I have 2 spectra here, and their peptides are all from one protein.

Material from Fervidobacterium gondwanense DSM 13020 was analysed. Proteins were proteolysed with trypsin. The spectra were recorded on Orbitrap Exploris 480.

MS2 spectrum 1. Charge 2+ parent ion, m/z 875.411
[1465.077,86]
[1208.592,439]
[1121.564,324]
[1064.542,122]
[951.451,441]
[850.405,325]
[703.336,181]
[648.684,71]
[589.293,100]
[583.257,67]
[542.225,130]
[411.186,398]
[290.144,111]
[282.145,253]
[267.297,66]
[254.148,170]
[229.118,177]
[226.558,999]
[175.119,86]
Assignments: 175.119: y1, 229.118: int VE, 254.148: a3, 282.145: b3, 290.144: y2, 411.186: b4, 542.225: b5, 589.293: y5, 703.336: y6, 850.405: y7, 951.451: y8, 1064.542: y9, 1121.564: y10, 1208.592: y11
Candidate: [Gln->pyro-Glu]-QAVEMSGLTFNGIEDR (very high)

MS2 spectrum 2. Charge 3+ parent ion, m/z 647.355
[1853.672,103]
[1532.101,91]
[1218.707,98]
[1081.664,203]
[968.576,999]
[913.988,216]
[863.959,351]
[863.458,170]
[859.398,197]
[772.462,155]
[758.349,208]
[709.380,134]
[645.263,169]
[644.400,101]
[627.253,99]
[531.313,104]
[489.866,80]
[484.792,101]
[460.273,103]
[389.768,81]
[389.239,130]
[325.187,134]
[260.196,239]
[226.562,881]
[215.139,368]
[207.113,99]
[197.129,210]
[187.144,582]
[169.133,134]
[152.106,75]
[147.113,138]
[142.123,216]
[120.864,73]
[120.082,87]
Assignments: 120.082: Imm-F, 147.113: y1, 187.144: a2, 197.129: b2-H2O, 215.139: b2, 260.196: y2, 325.187: int PVQ, 389.239: y3, 460.273: y4, 484.792: y9++, 531.313: y5, 644.400: y6, 772.462: y7, 859.398: b8, 863.458: y16++, 863.959: y16++ iso1, 913.988: y17++, 968.576: y9, 1081.664: y10, 1218.707: y11
Candidate: ITSFDASHLPVQIAAEIK (very high)

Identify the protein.
3-oxoacyl-[acyl-carrier-protein] synthase 2 (SAMN02745226_00606, A0A1M7S6Z7).

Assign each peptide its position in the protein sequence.
ITSFDASHLPVQIAAEIK (36-53), QAVEMSGLTFNGIEDR (82-97).

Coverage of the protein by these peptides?
Of 409 residues, they cover 34 (8%).